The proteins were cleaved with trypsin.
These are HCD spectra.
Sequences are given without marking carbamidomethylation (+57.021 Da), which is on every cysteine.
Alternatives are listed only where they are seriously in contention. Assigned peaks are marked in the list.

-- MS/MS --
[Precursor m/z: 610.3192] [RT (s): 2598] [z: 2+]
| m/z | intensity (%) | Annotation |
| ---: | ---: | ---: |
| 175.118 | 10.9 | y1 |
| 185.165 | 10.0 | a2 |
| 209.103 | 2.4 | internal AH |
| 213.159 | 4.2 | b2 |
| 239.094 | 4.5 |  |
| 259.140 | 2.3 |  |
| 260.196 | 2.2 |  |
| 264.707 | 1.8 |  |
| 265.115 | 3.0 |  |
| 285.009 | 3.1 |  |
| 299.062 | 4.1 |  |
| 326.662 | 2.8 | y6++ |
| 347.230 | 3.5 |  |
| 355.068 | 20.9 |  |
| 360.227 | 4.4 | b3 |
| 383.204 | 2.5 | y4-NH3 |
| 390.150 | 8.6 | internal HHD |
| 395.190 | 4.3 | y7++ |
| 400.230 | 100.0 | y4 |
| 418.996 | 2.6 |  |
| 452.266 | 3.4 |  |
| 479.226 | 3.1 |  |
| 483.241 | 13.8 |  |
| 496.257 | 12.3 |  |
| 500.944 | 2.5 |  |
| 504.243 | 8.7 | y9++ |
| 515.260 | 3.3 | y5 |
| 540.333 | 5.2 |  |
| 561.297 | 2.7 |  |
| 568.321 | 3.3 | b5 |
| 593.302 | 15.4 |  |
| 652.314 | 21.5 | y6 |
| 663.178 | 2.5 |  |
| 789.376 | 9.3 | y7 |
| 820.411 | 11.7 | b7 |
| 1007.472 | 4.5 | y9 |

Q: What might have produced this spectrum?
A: VLFAHHDPGAR
Confidence: very strong, 99%

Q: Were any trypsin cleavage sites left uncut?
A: No site was missed.

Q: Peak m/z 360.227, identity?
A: At m/z 360.227: b3, corresponding to the first 3 residues (VLF), charge 1+.

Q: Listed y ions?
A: y1, y4, y5, y6, y7 and y9.